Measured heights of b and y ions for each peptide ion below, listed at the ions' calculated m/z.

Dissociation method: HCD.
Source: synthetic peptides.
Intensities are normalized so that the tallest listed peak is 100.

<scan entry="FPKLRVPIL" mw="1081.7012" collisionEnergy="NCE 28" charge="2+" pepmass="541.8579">
<Mz>468.324 476.311 838.587 419.797 710.492 245.128 741.477 935.640 597.408 132.102 342.239 951.614 642.409 245.186 373.223 486.307 371.242 441.307</Mz>
<ab>100.00 40.99 37.99 34.01 25.00 11.00 10.00 10.00 8.00 7.00 7.00 5.00 4.00 3.00 3.00 3.00 2.00 2.00</ab>
<ann>"y8²⁺" "b8²⁺" "y7" "y7²⁺" "y6" "b2" "b6" "y8" "y5" "y1" "y3" "b8" "b5" "y2" "b3" "b4" "b6²⁺" "y4"</ann>
</scan>

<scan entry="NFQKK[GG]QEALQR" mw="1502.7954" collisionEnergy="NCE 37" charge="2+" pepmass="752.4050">
<Mz>986.538 744.400 1114.633 487.299 175.119 616.341 1242.691 262.119 416.262 557.820 390.177 303.178</Mz>
<ab>100.00 91.02 64.01 37.99 34.01 29.00 29.00 23.00 18.99 16.00 12.00 6.00</ab>
<ann>"y7" "y6" "y8" "y4" "y1" "y5" "y9" "b2" "y3" "y8²⁺" "b3" "y2"</ann>
</scan>

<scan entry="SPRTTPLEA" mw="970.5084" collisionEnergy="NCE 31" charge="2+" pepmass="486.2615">
<Mz>753.425 543.289 320.674 882.468 219.098 272.148 377.216 185.092 442.241 429.234 441.738</Mz>
<ab>100.00 52.98 36.01 13.00 6.00 5.00 5.00 4.00 4.00 3.00 3.00</ab>
<ann>"b7" "b5" "b6²⁺" "b8" "y2" "b5²⁺" "b7²⁺" "b2" "b4" "y4" "b8²⁺"</ann>
</scan>

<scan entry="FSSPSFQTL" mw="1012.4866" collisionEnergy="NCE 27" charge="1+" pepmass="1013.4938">
<Mz>692.361 779.393 781.352 882.399 653.293 361.208 506.225 508.277 419.193 132.102 322.140 866.425</Mz>
<ab>100.00 30.00 24.00 15.00 14.00 9.00 6.00 6.00 4.00 2.00 2.00 1.00</ab>
<ann>"y6" "y7" "b7" "b8" "b6" "y3" "b5" "y4" "b4" "y1" "b3" "y8"</ann>
</scan>

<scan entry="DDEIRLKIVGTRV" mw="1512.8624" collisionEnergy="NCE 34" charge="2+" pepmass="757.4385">
<Mz>642.411 699.925 577.890 360.104 698.899 885.588 644.409 772.504 231.061 432.257 629.289 531.325 870.468 1082.620 983.552 473.188 492.280 521.348 274.187 375.235 742.373 118.086</Mz>
<ab>100.00 97.02 85.99 27.00 26.00 18.99 17.00 17.00 14.00 14.00 14.00 11.00 10.00 7.00 6.00 4.00 4.00 4.00 3.00 3.00 3.00 2.00</ab>
<ann>"y11²⁺" "y12²⁺" "y10²⁺" "b3" "b12²⁺" "y8" "y6" "y7" "b2" "y4" "b5" "y5" "b7" "b9" "b8" "b4" "b8²⁺" "y9²⁺" "y2" "y3" "b6" "y1"</ann>
</scan>

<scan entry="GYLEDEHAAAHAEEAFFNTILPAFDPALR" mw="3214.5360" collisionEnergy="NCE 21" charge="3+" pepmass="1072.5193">
<Mz>886.478 1165.540 999.562 1108.998 1052.456 944.910 456.293 871.376 1001.932 797.842 1112.646 1213.694 1327.737 175.119 443.743 500.285 571.320 762.323 1380.632 1474.805 697.802 718.388 1323.119 789.425 1249.585</Mz>
<ab>100.00 87.89 48.49 46.97 30.30 19.70 18.18 18.18 15.15 13.64 13.64 6.06 6.06 4.54 4.54 4.54 4.54 4.54 4.54 4.54 3.03 3.03 3.03 1.52 1.52</ab>
<ann>"y8" "b21²⁺" "y9" "b20²⁺" "b19²⁺" "b17²⁺" "y4" "b16²⁺" "b18²⁺" "b15²⁺" "y10" "y11" "y12" "y1" "y8²⁺" "y9²⁺" "y5" "b14²⁺" "b25²⁺" "y13" "b13²⁺" "y6" "b24²⁺" "y7" "b23²⁺"</ann>
</scan>

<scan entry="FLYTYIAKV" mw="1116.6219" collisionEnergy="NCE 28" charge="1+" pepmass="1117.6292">
<Mz>688.334 525.271 801.418 593.366 261.160 872.455 430.302 317.218 246.181 424.223 694.413 857.477</Mz>
<ab>100.00 73.88 55.66 44.31 43.19 42.04 32.96 25.00 22.73 22.73 20.46 15.91</ab>
<ann>"b5" "b4" "b6" "y5" "b2" "b7" "y4" "y3" "y2" "b3" "y6" "y7"</ann>
</scan>

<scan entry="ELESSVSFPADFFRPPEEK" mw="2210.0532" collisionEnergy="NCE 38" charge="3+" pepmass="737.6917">
<Mz>1332.658 666.833 599.304 1049.542 243.134 1164.568 1235.605 902.473 276.155 755.405 147.113 740.367 372.177 502.251 618.306 525.274 582.788 1479.727 968.460 783.883 1566.759</Mz>
<ab>100.00 81.98 62.01 58.01 45.00 37.99 36.01 30.00 18.99 18.01 17.00 11.00 9.00 9.00 8.00 7.00 6.00 6.00 5.00 4.00 4.00</ab>
<ann>"y11" "y11²⁺" "y5" "y8" "b2" "y9" "y10" "y7" "y2" "y6" "y1" "y12²⁺" "b3" "y4" "y10²⁺" "y8²⁺" "y9²⁺" "y12" "b17²⁺" "y13²⁺" "y13"</ann>
</scan>

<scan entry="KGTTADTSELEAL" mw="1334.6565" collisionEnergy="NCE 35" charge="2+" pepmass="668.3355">
<Mz>891.405 203.139 1004.490 132.102 1133.532 574.283 675.331 762.363 459.256 1204.569 446.206 332.182 388.219 502.748 287.171</Mz>
<ab>100.00 41.99 40.99 37.99 20.00 12.00 12.00 11.00 5.00 5.00 4.00 2.00 2.00 2.00 1.00</ab>
<ann>"b9" "y2" "b10" "y1" "b11" "b6" "b7" "b8" "b5" "b12" "b9²⁺" "y3" "b4" "b10²⁺" "b3"</ann>
</scan>